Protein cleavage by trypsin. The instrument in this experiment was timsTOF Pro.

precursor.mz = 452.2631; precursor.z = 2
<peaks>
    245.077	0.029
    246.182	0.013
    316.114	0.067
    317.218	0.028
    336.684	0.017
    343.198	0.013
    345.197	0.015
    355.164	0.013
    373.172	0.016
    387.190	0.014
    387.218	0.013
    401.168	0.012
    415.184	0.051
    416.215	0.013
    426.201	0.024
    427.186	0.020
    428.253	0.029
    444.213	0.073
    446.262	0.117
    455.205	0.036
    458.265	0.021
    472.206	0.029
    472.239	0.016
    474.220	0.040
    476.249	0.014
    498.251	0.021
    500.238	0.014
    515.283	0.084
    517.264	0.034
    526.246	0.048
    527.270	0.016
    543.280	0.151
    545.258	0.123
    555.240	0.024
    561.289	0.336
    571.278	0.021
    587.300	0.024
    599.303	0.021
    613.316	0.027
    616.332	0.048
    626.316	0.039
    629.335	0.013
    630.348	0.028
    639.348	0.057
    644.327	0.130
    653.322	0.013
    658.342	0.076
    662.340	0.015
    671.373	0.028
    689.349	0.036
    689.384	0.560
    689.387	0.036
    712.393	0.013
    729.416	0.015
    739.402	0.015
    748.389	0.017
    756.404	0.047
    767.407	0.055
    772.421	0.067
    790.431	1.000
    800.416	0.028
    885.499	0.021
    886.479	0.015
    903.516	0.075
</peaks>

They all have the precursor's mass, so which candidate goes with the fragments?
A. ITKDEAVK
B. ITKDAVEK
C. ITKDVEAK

Choose A, ITKDEAVK. b and y ion matches: 10 for A, 6 for B and 6 for C.

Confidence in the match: very high
Labelled peaks: 245.077 internal DE, 246.182 y2, 316.114 internal DEA, 317.218 y3, 336.684 y6-NH3(2+), 345.197 y6(2+), 355.164 internal KDE-H2O, 373.172 internal KDE, 415.184 internal DEAV, 428.253 y4-H2O, 444.213 internal KDEA, 446.262 y4, 458.265 b4, 474.220 internal TKDE, 543.280 y5-H2O, 561.289 y5, 587.300 b5, 630.348 a6, 658.342 b6, 671.373 y6-H2O, 689.384 y6, 739.402 b7-H2O, 772.421 y7-H2O, 790.431 y7, 903.516 p